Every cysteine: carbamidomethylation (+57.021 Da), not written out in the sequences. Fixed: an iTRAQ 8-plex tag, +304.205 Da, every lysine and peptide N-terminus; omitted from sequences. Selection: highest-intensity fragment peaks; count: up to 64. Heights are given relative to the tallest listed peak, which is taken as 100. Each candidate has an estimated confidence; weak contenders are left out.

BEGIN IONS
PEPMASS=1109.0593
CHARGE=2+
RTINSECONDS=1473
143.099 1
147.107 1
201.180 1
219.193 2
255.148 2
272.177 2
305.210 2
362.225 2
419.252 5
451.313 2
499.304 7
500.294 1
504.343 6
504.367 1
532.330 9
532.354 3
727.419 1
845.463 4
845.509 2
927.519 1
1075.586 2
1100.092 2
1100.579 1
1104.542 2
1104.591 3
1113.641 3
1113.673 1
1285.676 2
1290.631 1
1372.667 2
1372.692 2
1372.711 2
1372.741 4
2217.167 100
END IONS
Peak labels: 272.177 -> y2, 499.304 -> y4, 727.419 -> y6, 927.519 -> y8, 1113.641 -> y10, 1285.676 -> y12, 1372.711 -> y13, 419.252 -> b2, 532.330 -> b3, 845.463 -> b6, 1104.542 -> b9, 1290.631 -> b11, 255.148 -> y2-NH3, 504.343 -> a3, 1100.092 -> p-H2O²⁺, 1100.579 -> p-NH3²⁺, 2217.167 -> p, 305.210 -> whole tag
Proposed peptide: GGLPTDSGDSVVTLDQVPR, 99%
PTMs: only the fixed ones; Matched intensity: 84%; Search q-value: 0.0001; Measured neutral mass: 2216.104 Da; Order not fixed by the main ion series: G1-G2, P4-D6, G8-D9, S10-V11, V12-T13, L14-D15, Q16-V17, P18-R19

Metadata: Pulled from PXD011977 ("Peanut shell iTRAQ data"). The sample material stems from Arachis hypogaea. The digestion used trypsin. Instrument for these spectra: TripleTOF 5600.